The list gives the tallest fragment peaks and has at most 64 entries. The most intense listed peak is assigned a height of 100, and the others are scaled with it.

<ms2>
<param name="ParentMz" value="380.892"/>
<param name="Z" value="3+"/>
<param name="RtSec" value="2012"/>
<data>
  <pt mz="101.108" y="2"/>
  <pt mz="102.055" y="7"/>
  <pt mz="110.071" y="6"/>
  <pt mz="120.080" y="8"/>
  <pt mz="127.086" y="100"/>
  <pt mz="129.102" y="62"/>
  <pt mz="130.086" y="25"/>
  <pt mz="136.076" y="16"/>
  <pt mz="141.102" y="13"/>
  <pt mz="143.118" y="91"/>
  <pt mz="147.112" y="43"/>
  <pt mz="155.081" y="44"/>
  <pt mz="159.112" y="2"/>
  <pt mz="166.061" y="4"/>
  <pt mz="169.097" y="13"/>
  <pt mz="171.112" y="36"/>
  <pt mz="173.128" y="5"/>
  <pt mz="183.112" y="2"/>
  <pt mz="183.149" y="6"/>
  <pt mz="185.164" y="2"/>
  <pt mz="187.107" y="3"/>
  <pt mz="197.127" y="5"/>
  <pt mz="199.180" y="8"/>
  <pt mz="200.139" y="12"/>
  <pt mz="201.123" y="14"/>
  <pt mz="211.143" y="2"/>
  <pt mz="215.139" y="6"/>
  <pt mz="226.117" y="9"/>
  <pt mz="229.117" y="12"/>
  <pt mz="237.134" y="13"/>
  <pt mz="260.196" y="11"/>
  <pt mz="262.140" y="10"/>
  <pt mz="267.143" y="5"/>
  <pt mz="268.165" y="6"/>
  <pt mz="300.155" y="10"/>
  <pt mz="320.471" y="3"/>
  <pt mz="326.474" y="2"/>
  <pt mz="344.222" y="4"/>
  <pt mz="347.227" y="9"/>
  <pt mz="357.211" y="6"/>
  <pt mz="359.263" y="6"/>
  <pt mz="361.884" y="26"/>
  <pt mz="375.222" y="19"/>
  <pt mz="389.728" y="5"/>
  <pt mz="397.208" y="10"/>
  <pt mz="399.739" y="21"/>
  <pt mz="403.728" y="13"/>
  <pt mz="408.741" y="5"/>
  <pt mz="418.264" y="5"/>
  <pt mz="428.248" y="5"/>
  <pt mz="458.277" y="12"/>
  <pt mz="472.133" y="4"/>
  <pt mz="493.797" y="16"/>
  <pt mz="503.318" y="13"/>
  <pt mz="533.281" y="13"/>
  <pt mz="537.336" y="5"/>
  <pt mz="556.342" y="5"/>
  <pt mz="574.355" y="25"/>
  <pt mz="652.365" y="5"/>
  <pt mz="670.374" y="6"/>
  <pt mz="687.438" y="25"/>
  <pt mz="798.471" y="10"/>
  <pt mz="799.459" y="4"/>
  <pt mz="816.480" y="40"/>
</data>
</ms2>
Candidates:
1. GPAVEIAKLDK - 0.99
PTMs: none; Organism: Homo sapiens; Measured neutral mass: 1139.654 Da; Order not fixed by the main ion series: none
Peaks accounted for:
101.108 → imm K
102.055 → imm E
127.086 → a2
129.102 → y1-H2O
130.086 → y1-NH3
141.102 → internal PA-CO
143.118 → internal AV-CO
147.112 → y1
155.081 → b2
169.097 → internal PA
171.112 → internal AV
200.139 → internal AK
201.123 → internal VE-CO
226.117 → b3
229.117 → internal VE
262.140 → y2
268.165 → internal PAV
300.155 → internal AVE
344.222 → y6 2+
357.211 → y3-H2O
361.884 → y10 3+
375.222 → y3
397.208 → internal PAVE
399.739 → y7-H2O 2+
408.741 → y7 2+
428.248 → internal AKLD
458.277 → y8 2+
493.797 → y9 2+
503.318 → y4
556.342 → y5-H2O
574.355 → y5
687.438 → y6
798.471 → y7-H2O
799.459 → y7-NH3
816.480 → y7

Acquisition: Source species: Homo sapiens. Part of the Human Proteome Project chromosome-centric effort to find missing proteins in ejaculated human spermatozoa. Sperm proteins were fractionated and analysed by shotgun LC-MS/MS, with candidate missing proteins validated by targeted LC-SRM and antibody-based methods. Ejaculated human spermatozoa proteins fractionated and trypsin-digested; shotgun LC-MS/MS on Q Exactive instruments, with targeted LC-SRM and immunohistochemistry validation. Recorded for this sample: material: ejaculated spermatozoa. The protease here was trypsin. The fragmentation method was HCD.